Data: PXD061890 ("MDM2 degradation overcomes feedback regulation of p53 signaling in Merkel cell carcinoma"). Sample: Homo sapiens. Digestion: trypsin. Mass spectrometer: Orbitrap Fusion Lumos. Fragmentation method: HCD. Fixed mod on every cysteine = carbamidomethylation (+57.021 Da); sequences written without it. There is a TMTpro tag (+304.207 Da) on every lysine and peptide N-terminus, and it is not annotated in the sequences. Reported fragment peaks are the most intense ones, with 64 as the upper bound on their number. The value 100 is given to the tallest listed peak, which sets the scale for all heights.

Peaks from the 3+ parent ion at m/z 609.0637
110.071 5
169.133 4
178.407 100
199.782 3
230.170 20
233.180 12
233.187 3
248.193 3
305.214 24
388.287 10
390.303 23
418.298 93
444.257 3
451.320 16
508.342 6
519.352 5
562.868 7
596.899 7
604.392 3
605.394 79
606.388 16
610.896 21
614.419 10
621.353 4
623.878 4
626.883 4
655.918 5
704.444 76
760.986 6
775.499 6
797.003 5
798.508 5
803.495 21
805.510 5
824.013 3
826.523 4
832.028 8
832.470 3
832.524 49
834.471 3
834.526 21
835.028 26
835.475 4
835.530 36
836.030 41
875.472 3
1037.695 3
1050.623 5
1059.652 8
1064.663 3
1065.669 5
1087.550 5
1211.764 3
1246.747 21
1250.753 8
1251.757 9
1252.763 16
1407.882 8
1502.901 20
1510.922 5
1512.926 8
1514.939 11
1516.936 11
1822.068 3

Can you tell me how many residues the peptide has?
9 residues long.

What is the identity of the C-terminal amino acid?
The residue is lysine (K).

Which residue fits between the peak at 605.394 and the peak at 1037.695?
The difference is 432.301, which corresponds to lysine (K) with a TMTpro tag, residue mass 432.302.

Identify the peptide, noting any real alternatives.
LPVSSKPGK - very strong

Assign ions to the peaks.
  451.320 y1
  508.342 y2
  605.394 y3
  1037.695 y4
  519.352 y4 2+
  562.868 y5 2+
  1211.764 y6
  606.388 y6 2+
  655.918 y7 2+
  1407.882 y8
  704.444 y8 2+
  418.298 b1
  614.419 b3
  610.896 b6 2+
  390.303 a1
  803.495 internal PVSSK
  305.214 cleaved tag